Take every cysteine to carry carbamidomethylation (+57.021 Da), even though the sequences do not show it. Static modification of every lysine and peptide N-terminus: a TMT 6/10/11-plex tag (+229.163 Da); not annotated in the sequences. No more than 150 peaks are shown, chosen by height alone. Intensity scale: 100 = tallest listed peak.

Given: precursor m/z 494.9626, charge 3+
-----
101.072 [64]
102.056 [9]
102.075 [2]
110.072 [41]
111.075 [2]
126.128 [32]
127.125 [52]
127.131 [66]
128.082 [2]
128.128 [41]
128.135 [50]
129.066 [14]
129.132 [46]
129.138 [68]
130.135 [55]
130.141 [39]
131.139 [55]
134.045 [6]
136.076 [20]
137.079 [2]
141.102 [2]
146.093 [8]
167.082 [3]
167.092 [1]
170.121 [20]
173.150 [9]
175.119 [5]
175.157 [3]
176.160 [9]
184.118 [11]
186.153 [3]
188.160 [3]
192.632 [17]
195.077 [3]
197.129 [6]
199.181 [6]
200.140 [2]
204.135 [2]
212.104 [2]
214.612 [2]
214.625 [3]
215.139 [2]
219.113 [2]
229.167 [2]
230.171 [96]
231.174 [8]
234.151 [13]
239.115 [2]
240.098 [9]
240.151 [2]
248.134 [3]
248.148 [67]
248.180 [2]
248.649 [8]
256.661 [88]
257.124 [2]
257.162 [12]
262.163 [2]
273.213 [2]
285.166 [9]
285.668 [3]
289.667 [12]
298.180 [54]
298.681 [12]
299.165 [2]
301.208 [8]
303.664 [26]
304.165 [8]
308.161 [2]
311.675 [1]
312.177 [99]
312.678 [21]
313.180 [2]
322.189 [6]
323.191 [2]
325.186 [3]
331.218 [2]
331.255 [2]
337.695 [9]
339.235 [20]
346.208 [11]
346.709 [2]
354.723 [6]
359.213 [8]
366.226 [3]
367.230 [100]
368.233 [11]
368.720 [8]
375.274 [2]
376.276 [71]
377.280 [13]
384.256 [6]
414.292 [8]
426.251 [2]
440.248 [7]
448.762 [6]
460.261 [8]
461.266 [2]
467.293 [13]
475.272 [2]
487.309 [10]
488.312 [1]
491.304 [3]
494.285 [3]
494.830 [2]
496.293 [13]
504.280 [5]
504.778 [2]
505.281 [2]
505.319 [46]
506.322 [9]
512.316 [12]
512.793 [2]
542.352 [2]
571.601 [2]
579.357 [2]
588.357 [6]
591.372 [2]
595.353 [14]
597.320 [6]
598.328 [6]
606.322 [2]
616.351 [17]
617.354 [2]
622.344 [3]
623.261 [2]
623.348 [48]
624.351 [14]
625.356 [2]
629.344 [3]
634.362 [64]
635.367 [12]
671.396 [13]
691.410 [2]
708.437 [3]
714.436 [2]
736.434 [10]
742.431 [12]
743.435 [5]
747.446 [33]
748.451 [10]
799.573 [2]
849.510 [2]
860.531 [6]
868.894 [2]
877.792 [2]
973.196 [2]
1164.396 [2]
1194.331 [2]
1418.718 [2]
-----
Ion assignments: 376.28: y1; 505.32: y2; 634.36: y3; 747.45: y4; 860.53: y5; 367.23: b1; 184.12: b1++; 248.15: b2++; 623.35: b3; 312.18: b3++; 736.43: b4; 368.72: b4++; 849.51: b5; 487.31: y2-H2O; 616.35: y3-H2O; 606.32: b3-NH3; 303.66: b3-NH3++; 339.24: a1; 467.29: a2; 595.35: a3; 708.44: a4; 257.12: internal-QQ; 101.07: Imm-Q; 102.06: Imm-E; 110.07: Imm-H; 230.17: cleaved tag; 126.13: reporter; 127.13: reporter; 127.13: reporter; 128.13: reporter; 128.14: reporter; 129.13: reporter; 129.14: reporter; 130.14: reporter; 130.14: reporter; 131.14: reporter; 102.08: Imm-Q 13C; 111.08: Imm-H 13C; 231.17: cleaved tag 13C; 248.65: b2++ 13C; 304.17: b3-NH3++ 13C; 312.68: b3++ 13C; 313.18: b3++ 13C2; 368.23: b1 13C; 377.28: y1 13C; 488.31: y2-H2O 13C; 506.32: y2 13C; 617.35: y3-H2O 13C; 624.35: b3 13C; 625.36: b3 13C2; 635.37: y3 13C; 748.45: y4 13C
Match: HQQLLEEK, probability 0.99
Mods: only the fixed ones
Elemental formula: C60[13C]8H113N15[15N]2O19
Matched intensity: 71%
Bond coverage: 7 of 7
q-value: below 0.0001
Species: Mus musculus
Residues the ladder does not order: none

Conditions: Species of origin: Mus musculus. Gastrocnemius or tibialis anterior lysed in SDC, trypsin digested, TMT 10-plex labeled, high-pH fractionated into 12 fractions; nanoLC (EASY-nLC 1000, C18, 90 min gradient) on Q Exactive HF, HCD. Conditions of this sample: material: skeletal muscle. Proteins were cut into peptides with trypsin. MS/MS acquired on Q Exactive HF.